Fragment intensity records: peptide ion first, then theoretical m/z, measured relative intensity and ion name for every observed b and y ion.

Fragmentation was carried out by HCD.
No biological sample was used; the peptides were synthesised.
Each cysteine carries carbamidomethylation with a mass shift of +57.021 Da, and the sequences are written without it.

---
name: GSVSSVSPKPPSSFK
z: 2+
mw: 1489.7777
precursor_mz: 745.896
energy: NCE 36
mz_array: [145.061, 147.113, 244.129, 294.181, 331.161, 381.213, 418.193, 468.245, 487.769, 565.298, 624.335, 662.351, 790.446, 887.499, 974.531, 1073.599, 1160.631, 1247.663]
intensity_array: [30, 70, 60, 40, 60, 20, 20, 30, 50, 100, 70, 999, 80, 230, 270, 60, 80, 90]
ann: ["b2", "y1", "b3", "y2", "b4", "y3", "b5", "y4", "y9(2+)", "y5", "y12(2+)", "y6", "y7", "y8", "y9", "y10", "y11", "y12"]

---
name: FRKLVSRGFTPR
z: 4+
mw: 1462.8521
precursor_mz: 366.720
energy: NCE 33
mz_array: [136.589, 175.119, 216.640, 272.172, 273.182, 304.177, 367.209, 373.219, 410.725, 432.272, 439.602, 460.259, 472.793, 516.801, 520.288, 545.356, 546.327, 577.309, 580.849]
intensity_array: [10, 280, 30, 260, 150, 120, 110, 50, 889, 400, 140, 999, 20, 170, 30, 60, 40, 170, 30]
ann: ["y2(2+)", "y1", "b3(2+)", "y2", "b4(2+)", "b2", "y6(2+)", "y3", "y7(2+)", "b3", "y11(3+)", "y8(2+)", "b8(2+)", "y9(2+)", "y4", "b4", "b9(2+)", "y5", "y10(2+)"]

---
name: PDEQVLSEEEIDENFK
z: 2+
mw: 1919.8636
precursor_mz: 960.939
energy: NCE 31
mz_array: [147.113, 213.087, 294.181, 342.130, 408.224, 470.188, 537.267, 569.257, 652.294, 682.341, 765.378, 894.420, 1023.463, 1152.505, 1239.538, 1352.622, 1451.690]
intensity_array: [110, 360, 140, 480, 210, 999, 210, 519, 300, 170, 120, 140, 130, 160, 519, 430, 110]
ann: ["y1", "b2", "y2", "b3", "y3", "b4", "y4", "b5", "y5", "b6", "y6", "y7", "y8", "y9", "y10", "y11", "y12"]

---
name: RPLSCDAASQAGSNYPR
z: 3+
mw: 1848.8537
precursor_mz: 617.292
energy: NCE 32
mz_array: [175.119, 254.161, 272.172, 365.171, 367.245, 400.690, 435.235, 436.208, 454.277, 479.724, 543.753, 549.278, 579.272, 614.308, 636.310, 693.331, 729.335, 764.369, 800.372, 871.409, 892.427, 958.441, 979.459, 1050.496, 1086.500]
intensity_array: [40, 70, 210, 150, 50, 290, 90, 230, 60, 140, 60, 90, 60, 40, 170, 999, 490, 779, 509, 450, 160, 150, 140, 30, 90]
ann: ["y1", "b2", "y2", "b6(2+)", "b3", "b7(2+)", "y3", "b8(2+)", "b4", "b9(2+)", "b10(2+)", "y4", "b11(2+)", "b5", "y5", "y6", "b6", "y7", "b7", "b8", "y8", "b9", "y9", "y10", "b10"]

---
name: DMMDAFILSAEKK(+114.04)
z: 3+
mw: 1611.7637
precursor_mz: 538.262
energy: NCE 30
mz_array: [247.075, 261.156, 338.685, 378.115, 389.251, 395.227, 493.142, 518.293, 564.179, 589.330, 676.362, 683.855, 711.248, 789.446, 824.332, 902.531, 1049.599]
intensity_array: [190, 60, 40, 30, 180, 80, 50, 180, 160, 330, 999, 110, 350, 609, 210, 120, 40]
ann: ["b2", "y1", "y5(2+)", "b3", "y2", "y6(2+)", "b4", "y3", "b5", "y4", "y5", "y11(2+)", "b6", "y6", "b7", "y7", "y8"]

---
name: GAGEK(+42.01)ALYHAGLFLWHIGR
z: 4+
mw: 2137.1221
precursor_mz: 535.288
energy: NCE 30
mz_array: [129.066, 186.087, 232.140, 241.645, 315.130, 334.685, 335.182, 345.224, 391.227, 436.244, 464.761, 482.283, 485.243, 490.598, 490.930, 528.293, 549.814, 551.972, 585.333, 608.674, 653.862, 668.363, 669.357, 670.695, 735.394, 735.891, 781.447, 791.936, 827.454, 912.507, 928.515, 1098.621]
intensity_array: [370, 60, 170, 190, 50, 140, 60, 290, 50, 230, 100, 519, 60, 170, 150, 190, 170, 649, 230, 999, 410, 490, 120, 909, 250, 70, 220, 270, 430, 160, 160, 150]
ann: ["b2", "b3", "y2", "y4(2+)", "b4", "y5(2+)", "b7(2+)", "y3", "y6(2+)", "y11(3+)", "y7(2+)", "y4", "b9(2+)", "y12(3+)", "b14(3+)", "y13(3+)", "y9(2+)", "y14(3+)", "y10(2+)", "y15(3+)", "y11(2+)", "y5", "b7", "y17(3+)", "y12(2+)", "b14(2+)", "y6", "y13(2+)", "y14(2+)", "y15(2+)", "y7", "y9"]

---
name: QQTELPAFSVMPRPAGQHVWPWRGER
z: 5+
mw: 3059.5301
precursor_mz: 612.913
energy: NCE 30
mz_array: [175.119, 257.124, 400.712, 408.212, 487.215, 493.751, 543.286, 600.299, 610.320, 611.815, 654.001, 687.023, 704.355, 716.034, 765.057, 768.389, 788.400, 788.736, 800.416, 821.087, 858.781, 986.495]
intensity_array: [114, 71, 43, 29, 43, 100, 71, 114, 357, 100, 328, 371, 14, 942, 999, 71, 86, 671, 43, 500, 43, 29]
ann: ["y1", "b2", "y6(2+)", "y9(3+)", "b4", "y7(2+)", "y8(2+)", "b5", "y15(3+)", "y9(2+)", "y16(3+)", "y17(3+)", "y11(2+)", "y18(3+)", "y19(3+)", "b7", "y13(2+)", "y20(3+)", "y6", "y21(3+)", "y22(3+)", "y7"]

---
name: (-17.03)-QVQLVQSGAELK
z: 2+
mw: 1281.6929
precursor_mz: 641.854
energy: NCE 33
mz_array: [147.113, 211.108, 260.197, 339.166, 389.239, 452.250, 460.277, 517.298, 551.319, 604.330, 732.389, 831.457, 944.541]
intensity_array: [70, 90, 80, 999, 30, 280, 20, 70, 40, 210, 320, 280, 90]
ann: ["y1", "b2", "y2", "b3", "y3", "b4", "y4", "y5", "b5", "y6", "y7", "y8", "y9"]

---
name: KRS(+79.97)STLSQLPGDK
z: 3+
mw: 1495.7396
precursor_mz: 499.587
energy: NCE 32
mz_array: [147.113, 208.611, 262.140, 319.161, 329.182, 377.186, 416.214, 420.702, 484.732, 529.298, 541.274, 657.357, 744.389, 753.365, 840.398, 857.473, 968.456]
intensity_array: [110, 60, 70, 120, 40, 80, 999, 40, 110, 220, 40, 80, 330, 40, 40, 50, 50]
ann: ["y1", "y4(2+)", "y2", "y3", "y6(2+)", "b6(2+)", "y4", "b7(2+)", "b8(2+)", "y5", "b9(2+)", "y6", "y7", "b6", "b7", "y8", "b8"]

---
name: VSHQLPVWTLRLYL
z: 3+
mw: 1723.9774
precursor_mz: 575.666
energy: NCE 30
mz_array: [132.102, 187.108, 283.158, 295.165, 324.167, 331.685, 381.219, 389.745, 452.225, 474.259, 482.784, 524.782, 564.350, 565.309, 580.845, 659.375, 662.362, 677.434, 715.917, 761.430, 778.482, 797.449, 964.561, 1063.630]
intensity_array: [220, 20, 40, 110, 110, 629, 60, 20, 330, 190, 80, 30, 190, 869, 20, 160, 170, 500, 220, 500, 999, 100, 789, 70]
ann: ["y1", "b2", "b5(2+)", "y2", "b3", "b6(2+)", "b7(2+)", "y6(2+)", "b4", "b8(2+)", "y7(2+)", "b9(2+)", "y4", "b5", "y9(2+)", "b11(2+)", "b6", "y5", "b12(2+)", "b7", "y6", "b13(2+)", "y7", "y8"]

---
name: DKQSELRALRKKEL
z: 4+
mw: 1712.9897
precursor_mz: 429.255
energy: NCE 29
mz_array: [132.102, 244.129, 338.557, 372.188, 376.252, 389.239, 399.895, 419.266, 448.277, 459.220, 485.291, 490.963, 507.333, 528.306, 533.662, 563.875, 588.262, 628.396, 663.386, 671.912, 727.434]
intensity_array: [120, 90, 30, 50, 599, 40, 20, 20, 350, 10, 999, 719, 120, 240, 60, 30, 60, 20, 20, 90, 50]
ann: ["y1", "b2", "y8(3+)", "b3", "y9(3+)", "y3", "b10(3+)", "y10(3+)", "y11(3+)", "b4", "b12(3+)", "y12(3+)", "y8(2+)", "b13(3+)", "y13(3+)", "y9(2+)", "b5", "y10(2+)", "b11(2+)", "y11(2+)", "b12(2+)"]